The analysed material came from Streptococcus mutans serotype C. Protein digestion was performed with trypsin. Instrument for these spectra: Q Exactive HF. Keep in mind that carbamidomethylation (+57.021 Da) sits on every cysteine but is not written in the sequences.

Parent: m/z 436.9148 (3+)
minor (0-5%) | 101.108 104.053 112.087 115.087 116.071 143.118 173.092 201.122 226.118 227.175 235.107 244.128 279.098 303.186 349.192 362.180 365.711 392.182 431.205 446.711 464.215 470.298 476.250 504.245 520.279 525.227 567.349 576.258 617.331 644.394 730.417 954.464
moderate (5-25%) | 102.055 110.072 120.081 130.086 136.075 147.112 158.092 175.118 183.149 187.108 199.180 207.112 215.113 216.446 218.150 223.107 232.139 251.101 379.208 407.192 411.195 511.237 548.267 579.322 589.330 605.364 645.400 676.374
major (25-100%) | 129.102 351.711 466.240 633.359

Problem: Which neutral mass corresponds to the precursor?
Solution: 1307.723 Da, i.e. (m/z − 1.00728) × 3.

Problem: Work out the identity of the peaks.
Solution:
mz,ion
175.12,y1
232.14,y2
379.21,y3
466.24,y4
579.32,y5
676.37,y6
954.46,y8
227.18,b2
470.30,b4
633.36,b5
730.42,b6
365.71,b6^2
158.09,y1-NH3
215.11,y2-NH3
362.18,y3-NH3
199.18,a2
605.36,a5
201.12,IS internal
207.11,SF-CO internal
235.11,SF internal
244.13,KD internal
251.10,DY-CO internal
279.10,DY internal
407.19,KDY internal
504.25,KDYP internal
520.28,LKDY internal
101.11,imm K
112.09,imm R-NH3
120.08,imm F
136.08,imm Y

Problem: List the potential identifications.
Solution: LLKDYPISFGR
Conf.: 99%

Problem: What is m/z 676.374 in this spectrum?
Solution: Peak m/z 676.374 -> y6: the last 6 residues (PISFGR), charge 1+.

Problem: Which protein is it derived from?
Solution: Cytidylate kinase (cmk, Q8DV23), residues 61 to 71.

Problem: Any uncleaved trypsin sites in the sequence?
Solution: The missed-cleavage count is 1, with no cut after K3.

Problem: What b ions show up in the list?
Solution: b2, b4, b5 and b6.